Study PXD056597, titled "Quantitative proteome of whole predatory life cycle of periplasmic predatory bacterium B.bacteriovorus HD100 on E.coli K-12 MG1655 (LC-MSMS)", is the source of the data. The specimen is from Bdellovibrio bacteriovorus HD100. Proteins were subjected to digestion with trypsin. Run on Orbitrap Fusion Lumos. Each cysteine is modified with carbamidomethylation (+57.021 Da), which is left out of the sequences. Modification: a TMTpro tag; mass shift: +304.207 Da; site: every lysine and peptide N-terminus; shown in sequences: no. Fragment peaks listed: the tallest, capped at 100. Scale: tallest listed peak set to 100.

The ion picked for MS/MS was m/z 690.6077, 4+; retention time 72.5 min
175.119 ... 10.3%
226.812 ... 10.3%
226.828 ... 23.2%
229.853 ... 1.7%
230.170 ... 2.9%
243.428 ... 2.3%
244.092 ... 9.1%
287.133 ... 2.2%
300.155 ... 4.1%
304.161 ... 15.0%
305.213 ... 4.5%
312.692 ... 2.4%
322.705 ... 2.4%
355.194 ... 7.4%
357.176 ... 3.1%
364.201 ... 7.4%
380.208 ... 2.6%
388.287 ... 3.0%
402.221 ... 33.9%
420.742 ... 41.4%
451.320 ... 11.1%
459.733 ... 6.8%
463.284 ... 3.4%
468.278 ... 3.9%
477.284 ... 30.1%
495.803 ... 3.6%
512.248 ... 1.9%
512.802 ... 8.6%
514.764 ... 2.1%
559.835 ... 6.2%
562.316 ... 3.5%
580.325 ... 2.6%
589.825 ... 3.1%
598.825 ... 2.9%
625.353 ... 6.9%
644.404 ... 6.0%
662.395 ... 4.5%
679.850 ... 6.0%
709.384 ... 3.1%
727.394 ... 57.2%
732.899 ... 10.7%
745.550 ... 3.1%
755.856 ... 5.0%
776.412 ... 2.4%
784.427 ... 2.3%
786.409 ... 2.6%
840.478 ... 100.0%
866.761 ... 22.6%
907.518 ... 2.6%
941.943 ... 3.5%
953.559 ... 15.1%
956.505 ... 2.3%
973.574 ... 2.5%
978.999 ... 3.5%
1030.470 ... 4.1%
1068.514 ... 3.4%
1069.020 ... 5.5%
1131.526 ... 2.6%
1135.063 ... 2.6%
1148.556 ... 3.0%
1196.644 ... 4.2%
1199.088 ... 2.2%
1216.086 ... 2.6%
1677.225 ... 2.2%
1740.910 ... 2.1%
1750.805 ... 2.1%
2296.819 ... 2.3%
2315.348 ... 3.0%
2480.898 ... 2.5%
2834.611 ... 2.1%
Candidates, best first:
  YRGPVLQMTNFTEDTLREER: confident
Modified residues: only the fixed ones | Chemical formula: C113[13C]7H192N32[15N]2O38S | Calculated monoisotopic mass: 2758.4033 Da | Mass error: -0.6 ppm | Intensity explained: 25% | Cleavages seen: 13 of 19 | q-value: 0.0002 | Taxon: Bdellovibrio bacteriovorus | Order not fixed by the main ion series: G3-V5, T9-N10, T12-E13, T15-R17
Matched peaks:
  175.119 y1
  287.133 y2-NH3
  304.161 y2
  305.213 intact tag
  312.692 b2++
  402.221 y6++
  459.733 y7++
  468.278 b1
  495.803 b6++
  559.835 b7++
  625.353 b8++
  732.899 b10++
  755.856 y12++
  776.412 b17+++
  786.409 y6-NH3
  941.943 y15++
  973.574 b6-NH3
  978.999 b14++
  1030.470 y8-NH3
  1068.514 y18++
  1069.020 y18++ 13C
  1131.526 y9-NH3
  1148.556 y9